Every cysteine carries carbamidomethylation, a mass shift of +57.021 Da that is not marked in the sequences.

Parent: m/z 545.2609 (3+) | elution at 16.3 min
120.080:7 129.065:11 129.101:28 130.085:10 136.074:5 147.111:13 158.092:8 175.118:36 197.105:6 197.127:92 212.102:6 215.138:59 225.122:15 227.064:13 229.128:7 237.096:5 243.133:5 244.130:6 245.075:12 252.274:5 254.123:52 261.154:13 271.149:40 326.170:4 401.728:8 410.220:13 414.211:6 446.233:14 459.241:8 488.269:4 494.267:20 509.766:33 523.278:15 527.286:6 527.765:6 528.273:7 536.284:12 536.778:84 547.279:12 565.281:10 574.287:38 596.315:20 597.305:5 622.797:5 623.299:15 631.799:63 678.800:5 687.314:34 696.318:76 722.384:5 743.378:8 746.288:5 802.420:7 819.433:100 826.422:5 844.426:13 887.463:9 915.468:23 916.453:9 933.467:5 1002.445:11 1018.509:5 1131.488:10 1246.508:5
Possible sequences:
  EIEDETDRVTGQNK	very high
Precursor mass error: +1.1 ppm
Bonds covered: 10 of 13
Source protein: Dynamin (dyn-1, P39055)
Position in protein: 102-115
Species: Caenorhabditis elegans
Explained peaks:
120.080 7 unknown
129.065 11 unknown
129.101 28 y1-H2O
130.085 10 y1-NH3
136.074 5 unknown
147.111 13 y1
158.092 8 unknown
175.118 36 unknown
197.105 6 unknown
197.127 92 unknown
212.102 6 unknown
215.138 59 a2
225.122 15 b2-H2O
227.064 13 unknown
229.128 7 unknown
237.096 5 unknown
243.133 5 b2
244.130 6 y2-NH3
245.075 12 unknown
252.274 5 unknown
254.123 52 unknown
261.154 13 y2
271.149 40 unknown
326.170 4 unknown
401.728 8 y7++
410.220 13 unknown
414.211 6 unknown
446.233 14 y4
459.241 8 y8++
488.269 4 unknown
494.267 20 unknown
509.766 33 y9++
523.278 15 unknown
527.286 6 unknown
527.765 6 unknown
528.273 7 unknown
536.284 12 unknown
536.778 84 unknown
547.279 12 y5
565.281 10 y10-H2O++
574.287 38 y10++
596.315 20 unknown
597.305 5 unknown
622.797 5 y11-H2O++
623.299 15 unknown
631.799 63 y11++
678.800 5 b12-NH3++
687.314 34 b12++
696.318 76 y12++
722.384 5 unknown
743.378 8 unknown
746.288 5 unknown
802.420 7 unknown
819.433 100 unknown
826.422 5 unknown
844.426 13 unknown
887.463 9 unknown
915.468 23 unknown
916.453 9 unknown
933.467 5 unknown
1002.445 11 unknown
1018.509 5 y9
1131.488 10 unknown
1246.508 5 unknown

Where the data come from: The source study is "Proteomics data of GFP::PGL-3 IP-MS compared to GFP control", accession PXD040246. Organism: Caenorhabditis elegans. Recorded for this sample: material: embryos; treatment: heat stress (26 °C); extract: GFP-Trap immunoprecipitation. Digestion: trypsin. Spectra were acquired by HCD fragmentation; the instrument was Orbitrap Exploris 480.